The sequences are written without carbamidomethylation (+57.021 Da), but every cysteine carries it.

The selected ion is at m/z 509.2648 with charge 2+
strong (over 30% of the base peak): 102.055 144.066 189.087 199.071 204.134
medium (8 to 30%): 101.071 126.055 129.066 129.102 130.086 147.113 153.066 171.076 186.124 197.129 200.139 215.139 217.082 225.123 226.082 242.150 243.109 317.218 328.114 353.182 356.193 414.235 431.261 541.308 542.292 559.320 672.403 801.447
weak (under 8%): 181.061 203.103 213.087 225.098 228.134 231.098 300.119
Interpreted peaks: 147.113 -> y1 +K; 204.134 -> y2 +G; 317.218 -> y3 +L; 431.261 -> y4 +N; 559.320 -> y5 +Q; 672.403 -> y6 +L; 801.447 -> y7 +E; 217.082 -> b2 +DT; 129.102 -> y1-H2O; 130.086 -> y1-NH3; 186.124 -> y2-H2O; 414.235 -> y4-NH3; 542.292 -> y5-NH3; 199.071 -> b2-H2O; 328.114 -> b3-H2O; 189.087 -> a2; 200.139 -> int(NL-CO); 203.103 -> int(TE-CO); 213.087 -> int(TE-H2O); 228.134 -> int(NL); 231.098 -> int(TE); 242.150 -> int(LQ); 243.109 -> int(QN); 356.193 -> int(LQN); 101.071 -> imm. Q; 102.055 -> imm. E
Candidates, best first:
1. DTELQNLGK [almost certain]
PTMs: none; Molecular formula: C42H72N12O17; Bonds covered: 7 of 8; Measured neutral mass: 1016.515 Da

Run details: The proteins were cleaved with trypsin. Tandem mass spectra were obtained on Q Exactive.